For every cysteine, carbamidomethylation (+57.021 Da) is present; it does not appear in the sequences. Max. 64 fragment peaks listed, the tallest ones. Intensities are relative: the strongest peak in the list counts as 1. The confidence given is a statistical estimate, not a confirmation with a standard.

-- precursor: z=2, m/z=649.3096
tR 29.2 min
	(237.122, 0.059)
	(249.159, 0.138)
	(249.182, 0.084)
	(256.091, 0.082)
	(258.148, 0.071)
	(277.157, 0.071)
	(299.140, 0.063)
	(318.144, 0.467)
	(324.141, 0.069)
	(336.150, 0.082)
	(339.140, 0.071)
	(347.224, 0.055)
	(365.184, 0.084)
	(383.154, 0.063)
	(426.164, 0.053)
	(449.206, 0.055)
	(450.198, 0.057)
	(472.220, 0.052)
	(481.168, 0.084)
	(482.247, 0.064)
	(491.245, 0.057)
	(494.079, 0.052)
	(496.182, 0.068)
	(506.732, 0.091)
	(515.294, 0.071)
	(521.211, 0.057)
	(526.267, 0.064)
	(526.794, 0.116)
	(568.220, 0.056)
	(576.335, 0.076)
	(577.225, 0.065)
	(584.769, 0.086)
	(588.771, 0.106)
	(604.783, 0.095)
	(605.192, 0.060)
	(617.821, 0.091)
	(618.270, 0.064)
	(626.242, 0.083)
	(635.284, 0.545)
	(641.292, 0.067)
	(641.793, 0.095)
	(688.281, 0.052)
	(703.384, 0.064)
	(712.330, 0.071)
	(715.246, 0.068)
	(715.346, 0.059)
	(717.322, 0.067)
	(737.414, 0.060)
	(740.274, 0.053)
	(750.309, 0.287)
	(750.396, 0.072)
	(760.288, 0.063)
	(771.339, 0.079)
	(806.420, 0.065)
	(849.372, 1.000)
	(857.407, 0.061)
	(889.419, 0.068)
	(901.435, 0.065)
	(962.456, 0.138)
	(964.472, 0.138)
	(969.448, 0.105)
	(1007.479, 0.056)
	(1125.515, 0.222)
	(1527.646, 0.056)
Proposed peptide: ATYIVDGEACAK
Confidence in the match: probable, 90%
Modified residues: only the fixed ones; Molecular formula: C55H88N14O20S; Calculated monoisotopic mass: 1296.6020 Da; Error: +2.0 ppm; Intensity explained: 42%; Bonds covered: 5 of 11; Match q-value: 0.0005
Identified fragments: 318.144: y6++ | 336.150: b3 | 491.245: int. YIVD | 604.783: y11-H2O++ | 635.284: y6 | 750.309: y7 | 849.372: y8 | 962.456: y9 | 1125.515: y10

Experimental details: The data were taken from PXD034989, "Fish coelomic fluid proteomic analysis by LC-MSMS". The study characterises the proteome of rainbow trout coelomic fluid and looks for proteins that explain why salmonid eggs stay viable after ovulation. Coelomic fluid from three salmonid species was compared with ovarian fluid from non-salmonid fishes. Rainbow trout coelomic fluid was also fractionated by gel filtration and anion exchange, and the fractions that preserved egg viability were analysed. The protease used was trypsin. MS instrument: timsTOF Pro.